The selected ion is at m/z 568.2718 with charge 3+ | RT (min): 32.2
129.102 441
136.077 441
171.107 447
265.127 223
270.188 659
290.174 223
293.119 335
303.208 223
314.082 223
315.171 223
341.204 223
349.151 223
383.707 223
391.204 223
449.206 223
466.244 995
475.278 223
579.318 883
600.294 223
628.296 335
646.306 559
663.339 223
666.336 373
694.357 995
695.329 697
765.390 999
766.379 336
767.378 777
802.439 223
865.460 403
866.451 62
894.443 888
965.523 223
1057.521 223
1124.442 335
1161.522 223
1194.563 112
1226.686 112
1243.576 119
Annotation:
| m/z | ion |
|---|---|
| 466.244 | y3 |
| 579.318 | y4 |
| 290.174 | y4²⁺ |
| 694.357 | y5 |
| 765.390 | y6 |
| 894.443 | y7 |
| 1057.521 | y8 |
| 1243.576 | y10 |
| 646.306 | b6 |
| 1124.442 | b10 |
| 449.206 | y3-NH3 |
| 628.296 | b6-H2O |
| 293.119 | int(YE) |
| 136.077 | imm. Y |
First choice: SKEDSVYEADLQYR - 0.99
Formula: C73H111N19O28; Precursor error: +5.3 ppm; Explained intensity: 50%; Bonds covered: 7 of 13; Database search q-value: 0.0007; Precursor neutral mass: 1701.794 Da

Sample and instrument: For digestion, trypsin was used.